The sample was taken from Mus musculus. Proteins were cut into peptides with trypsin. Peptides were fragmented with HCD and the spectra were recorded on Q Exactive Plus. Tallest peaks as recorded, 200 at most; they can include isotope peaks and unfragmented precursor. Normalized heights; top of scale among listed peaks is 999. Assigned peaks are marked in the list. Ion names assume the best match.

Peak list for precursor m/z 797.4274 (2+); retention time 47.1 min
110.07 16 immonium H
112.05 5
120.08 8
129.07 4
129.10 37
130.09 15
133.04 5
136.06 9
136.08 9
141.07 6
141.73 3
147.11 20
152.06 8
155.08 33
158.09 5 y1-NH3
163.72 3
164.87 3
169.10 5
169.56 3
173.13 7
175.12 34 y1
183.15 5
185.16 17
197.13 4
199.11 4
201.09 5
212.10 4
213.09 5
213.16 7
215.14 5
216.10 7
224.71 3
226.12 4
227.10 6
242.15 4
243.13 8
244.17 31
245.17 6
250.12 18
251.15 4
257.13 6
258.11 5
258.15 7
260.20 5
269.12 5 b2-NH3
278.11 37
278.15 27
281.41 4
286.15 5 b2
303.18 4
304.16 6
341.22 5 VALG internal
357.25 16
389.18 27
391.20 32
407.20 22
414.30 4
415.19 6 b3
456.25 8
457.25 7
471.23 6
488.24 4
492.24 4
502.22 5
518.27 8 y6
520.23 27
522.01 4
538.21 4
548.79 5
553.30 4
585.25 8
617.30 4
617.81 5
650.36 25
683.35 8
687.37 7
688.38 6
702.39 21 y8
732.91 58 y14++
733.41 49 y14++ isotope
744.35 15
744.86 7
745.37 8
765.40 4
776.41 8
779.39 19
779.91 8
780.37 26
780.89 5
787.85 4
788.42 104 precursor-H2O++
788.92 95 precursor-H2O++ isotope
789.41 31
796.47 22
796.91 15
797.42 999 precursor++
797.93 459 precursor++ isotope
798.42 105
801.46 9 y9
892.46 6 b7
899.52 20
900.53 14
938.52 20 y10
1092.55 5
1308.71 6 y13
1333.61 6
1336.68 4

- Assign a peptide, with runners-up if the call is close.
  ERELQHVALGGAGTR, probability 99%